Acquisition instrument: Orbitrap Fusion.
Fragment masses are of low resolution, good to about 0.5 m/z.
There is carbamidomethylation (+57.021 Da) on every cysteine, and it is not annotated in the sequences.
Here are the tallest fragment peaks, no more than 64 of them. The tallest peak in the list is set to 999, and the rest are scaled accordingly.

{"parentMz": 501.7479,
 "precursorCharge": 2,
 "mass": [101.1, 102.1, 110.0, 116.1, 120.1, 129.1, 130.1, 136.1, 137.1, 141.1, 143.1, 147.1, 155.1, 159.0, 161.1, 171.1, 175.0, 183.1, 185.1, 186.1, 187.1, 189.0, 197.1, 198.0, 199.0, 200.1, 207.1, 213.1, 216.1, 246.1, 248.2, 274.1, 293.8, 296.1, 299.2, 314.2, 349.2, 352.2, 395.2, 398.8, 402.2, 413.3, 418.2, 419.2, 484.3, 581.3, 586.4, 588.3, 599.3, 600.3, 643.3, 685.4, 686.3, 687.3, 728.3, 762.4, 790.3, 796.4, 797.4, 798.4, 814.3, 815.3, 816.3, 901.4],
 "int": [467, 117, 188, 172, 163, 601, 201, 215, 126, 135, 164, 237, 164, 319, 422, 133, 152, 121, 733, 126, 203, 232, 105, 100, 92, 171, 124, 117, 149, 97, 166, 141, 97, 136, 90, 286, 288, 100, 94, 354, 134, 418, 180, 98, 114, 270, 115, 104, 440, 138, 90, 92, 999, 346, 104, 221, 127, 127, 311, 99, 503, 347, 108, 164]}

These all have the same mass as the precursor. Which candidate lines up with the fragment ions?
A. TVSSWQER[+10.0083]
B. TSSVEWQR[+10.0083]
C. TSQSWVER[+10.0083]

C fits best.

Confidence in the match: high
Fragment matches: y1 = 185.1; y2 = 314.2; y3 = 413.3; y4 = 599.3; y5 = 686.3; y6 = 814.3; y7 = 901.4; b2 = 189.0; y2-H2O = 296.1; y3-H2O = 395.2; y4-H2O = 581.3; y6-H2O = 796.4; y6-NH3 = 797.4; b2-H2O = 171.1; b3-H2O = 299.2; a2 = 161.1; imm(W) = 159.0; y4 isotope = 600.3; y5 isotope = 687.3; y6-NH3 isotope = 798.4